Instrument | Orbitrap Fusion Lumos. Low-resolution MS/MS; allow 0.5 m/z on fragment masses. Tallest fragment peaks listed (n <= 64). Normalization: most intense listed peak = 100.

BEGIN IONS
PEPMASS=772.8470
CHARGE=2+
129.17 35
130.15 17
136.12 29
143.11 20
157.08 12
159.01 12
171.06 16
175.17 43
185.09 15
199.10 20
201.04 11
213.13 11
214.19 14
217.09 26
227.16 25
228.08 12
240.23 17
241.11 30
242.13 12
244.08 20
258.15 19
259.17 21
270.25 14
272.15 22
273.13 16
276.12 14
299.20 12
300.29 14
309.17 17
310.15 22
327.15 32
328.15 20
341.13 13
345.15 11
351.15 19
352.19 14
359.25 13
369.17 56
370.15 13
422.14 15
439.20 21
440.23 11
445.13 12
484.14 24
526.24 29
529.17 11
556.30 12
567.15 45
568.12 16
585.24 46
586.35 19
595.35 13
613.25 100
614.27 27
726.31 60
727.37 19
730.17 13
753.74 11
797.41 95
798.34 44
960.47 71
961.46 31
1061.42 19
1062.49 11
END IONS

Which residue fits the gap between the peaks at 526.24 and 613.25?
Between the peaks lies a gap of 87.01, matching serine (S), for which the residue mass is 87.03.

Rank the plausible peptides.
(-17.03)-QEQDTYALSSYTR [almost certain, 99%]

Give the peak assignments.
175.17 is y1+, 276.12 is y2+, 439.20 is y3+, 526.24 is y4+, 613.25 is y5+, 726.31 is y6+, 797.41 is y7+, 960.47 is y8+, 1061.42 is y9+, 241.11 is b2+, 369.17 is b3+, 484.14 is b4+, 585.24 is b5+, 157.08 is y1-H2O+, 258.15 is y2-H2O+, 259.17 is y2-NH3+, 351.15 is b3-H2O+, 567.15 is b5-H2O+, 730.17 is b6-H2O+, 213.13 is a2+, 341.13 is a3+, 136.12 is Y immonium, 370.15 is b3+ M+1, 586.35 is b5+ M+1, 614.27 is y5+ M+1, 727.37 is y6+ M+1, 798.34 is y7+ M+1, 961.46 is y8+ M+1, 1062.49 is y9+ M+1

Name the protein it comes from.
Acetyl-CoA acetyltransferase, mitochondrial (Acat1, Q8QZT1), residues 206 to 218.

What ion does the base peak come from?
Peak m/z 613.25 -> y5+: the last 5 residues (SSYTR), charge 1+.

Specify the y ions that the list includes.
y1, y2, y3, y4, y5, y6, y7, y8 and y9.

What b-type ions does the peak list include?
b2, b3, b4 and b5.